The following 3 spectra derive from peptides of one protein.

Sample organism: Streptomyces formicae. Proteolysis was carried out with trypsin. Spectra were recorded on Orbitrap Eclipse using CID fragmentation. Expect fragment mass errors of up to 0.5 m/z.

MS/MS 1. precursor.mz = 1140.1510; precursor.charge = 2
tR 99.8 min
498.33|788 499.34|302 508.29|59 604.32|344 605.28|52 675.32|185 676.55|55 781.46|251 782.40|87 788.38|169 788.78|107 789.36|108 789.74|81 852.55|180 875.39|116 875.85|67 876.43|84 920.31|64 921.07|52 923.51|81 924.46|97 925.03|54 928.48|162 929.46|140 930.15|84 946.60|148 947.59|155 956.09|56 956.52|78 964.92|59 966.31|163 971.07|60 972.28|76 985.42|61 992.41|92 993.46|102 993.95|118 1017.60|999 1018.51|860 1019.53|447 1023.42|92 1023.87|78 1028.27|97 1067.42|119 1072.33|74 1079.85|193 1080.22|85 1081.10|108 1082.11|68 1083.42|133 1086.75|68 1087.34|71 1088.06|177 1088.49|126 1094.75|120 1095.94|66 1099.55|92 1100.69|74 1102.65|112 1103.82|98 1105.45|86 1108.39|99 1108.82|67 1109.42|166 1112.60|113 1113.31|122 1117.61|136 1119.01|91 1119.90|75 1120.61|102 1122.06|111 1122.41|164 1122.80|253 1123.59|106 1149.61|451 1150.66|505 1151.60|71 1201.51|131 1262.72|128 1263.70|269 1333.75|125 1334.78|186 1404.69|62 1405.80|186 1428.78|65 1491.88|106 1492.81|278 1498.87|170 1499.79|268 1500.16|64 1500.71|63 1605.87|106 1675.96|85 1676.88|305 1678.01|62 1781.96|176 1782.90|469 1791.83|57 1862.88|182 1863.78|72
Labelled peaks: 498.33 y4; 781.46 y7; 852.55 y8; 923.51 y9; 1149.61 y11; 1262.72 y12; 1333.75 y13; 1404.69 y14; 1491.88 y15; 1675.96 y17; 604.32 b3; 675.32 b4; 788.38 b5; 875.39 b6; 946.60 b7; 1017.60 b8; 1498.87 b13; 1781.96 b16; 928.48 b7-18; 1112.60 b9-18; 1102.65 a9; 499.34 y4 isotope; 605.28 b3 isotope; 782.40 y7 isotope
Possible identities:
* [TMTpro]-LADALSAALPEAAPADPLLR | 0.99

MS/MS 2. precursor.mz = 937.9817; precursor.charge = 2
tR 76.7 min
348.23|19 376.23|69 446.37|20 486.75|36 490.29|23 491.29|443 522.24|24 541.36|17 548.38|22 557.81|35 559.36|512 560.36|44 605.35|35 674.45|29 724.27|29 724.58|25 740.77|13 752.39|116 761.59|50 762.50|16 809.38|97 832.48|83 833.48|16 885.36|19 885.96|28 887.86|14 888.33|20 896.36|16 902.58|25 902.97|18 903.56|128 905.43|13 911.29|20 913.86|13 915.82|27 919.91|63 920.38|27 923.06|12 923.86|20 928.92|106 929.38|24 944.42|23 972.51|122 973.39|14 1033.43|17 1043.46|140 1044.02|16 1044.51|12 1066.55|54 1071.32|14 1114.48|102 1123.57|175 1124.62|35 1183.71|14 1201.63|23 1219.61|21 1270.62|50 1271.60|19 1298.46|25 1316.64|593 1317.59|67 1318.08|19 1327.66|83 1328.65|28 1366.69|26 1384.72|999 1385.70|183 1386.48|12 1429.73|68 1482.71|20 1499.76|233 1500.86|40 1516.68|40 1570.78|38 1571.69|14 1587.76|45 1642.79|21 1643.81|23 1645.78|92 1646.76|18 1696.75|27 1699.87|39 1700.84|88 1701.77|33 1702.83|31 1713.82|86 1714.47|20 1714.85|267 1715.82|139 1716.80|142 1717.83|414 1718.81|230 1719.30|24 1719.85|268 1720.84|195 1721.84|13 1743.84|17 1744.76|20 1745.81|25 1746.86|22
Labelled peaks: 559.36 y5; 674.45 y6; 832.48 y8; 903.56 y9; 1066.55 y10; 1123.57 y11; 1270.62 y12; 1327.66 y13; 1384.72 y14; 1499.76 y15; 376.23 b1; 491.29 b2; 548.38 b3; 605.35 b4; 752.39 b5; 809.38 b6; 972.51 b7; 1043.46 b8; 1114.48 b9; 1201.63 b10; 1316.64 b11; 1429.73 b12; 1516.68 b13; 1587.76 b14; 1700.84 b15; 1366.69 y14-18; 1570.78 b14-17; 348.23 a1; 944.42 a7; 928.92 precursor-18^2; 560.36 y5 isotope; 833.48 y8 isotope; 973.39 b7 isotope; 1124.62 y11 isotope; 1271.60 y12 isotope; 1317.59 b11 isotope; 1328.65 y13 isotope; 1385.70 y14 isotope; 1500.86 y15 isotope; 1571.69 b14-17 isotope; 1701.77 b15 isotope
Possible identities:
* [TMTpro]-ADGGFGYAASDLSAIR | 0.99

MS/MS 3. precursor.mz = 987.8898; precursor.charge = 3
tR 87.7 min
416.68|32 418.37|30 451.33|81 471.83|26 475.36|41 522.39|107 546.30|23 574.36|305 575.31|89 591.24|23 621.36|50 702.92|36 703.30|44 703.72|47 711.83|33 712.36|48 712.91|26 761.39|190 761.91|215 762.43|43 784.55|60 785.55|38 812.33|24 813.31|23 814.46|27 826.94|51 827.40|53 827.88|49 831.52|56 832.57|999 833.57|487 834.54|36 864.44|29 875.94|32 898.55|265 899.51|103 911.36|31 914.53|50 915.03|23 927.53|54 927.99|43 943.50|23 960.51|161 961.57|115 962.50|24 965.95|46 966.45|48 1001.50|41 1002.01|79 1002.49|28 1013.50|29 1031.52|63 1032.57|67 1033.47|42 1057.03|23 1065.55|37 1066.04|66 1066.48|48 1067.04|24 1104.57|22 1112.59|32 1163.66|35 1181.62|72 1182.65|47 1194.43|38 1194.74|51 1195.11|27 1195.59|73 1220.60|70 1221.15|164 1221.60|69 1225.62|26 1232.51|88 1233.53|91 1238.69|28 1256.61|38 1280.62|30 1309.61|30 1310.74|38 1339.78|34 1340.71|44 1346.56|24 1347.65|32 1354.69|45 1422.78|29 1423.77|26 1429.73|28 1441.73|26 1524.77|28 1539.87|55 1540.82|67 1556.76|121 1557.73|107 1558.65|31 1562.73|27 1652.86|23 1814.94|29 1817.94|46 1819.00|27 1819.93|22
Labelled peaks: 451.33 y1; 522.39 y2; 621.36 y3; 832.57 y5; 960.51 y6; 1031.52 y7; 1309.61 y9; 1032.57 y17^2; 418.37 b1; 475.36 b2; 574.36 b3; 784.55 b5; 898.55 b6; 1181.62 b9; 1238.69 b10; 1339.78 b11; 1539.87 b13; 1652.86 b14; 826.94 b14^2; 1001.50 b17^2; 1065.55 b18^2; 1221.15 b21^2; 814.46 y5-18; 943.50 y6-17; 1163.66 b9-18; 761.39 y11^2 or b13-18^2; 575.31 b3 isotope; 785.55 b5 isotope; 833.57 y5 isotope; 899.51 b6 isotope; 961.57 y6 isotope; 1182.65 b9 isotope
Possible identities:
* [TMTpro]-LGVPLNPDAGTTVIDYAQPNVAK[TMTpro] | 0.99

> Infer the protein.
Arginine--tRNA ligase (argS, A0A291QCZ5).

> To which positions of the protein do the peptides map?
LADALSAALPEAAPADPLLR (15-34), LGVPLNPDAGTTVIDYAQPNVAK (108-130), ADGGFGYAASDLSAIR (317-332).

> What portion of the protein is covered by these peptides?
That is 59 of 587 residues, so 10%.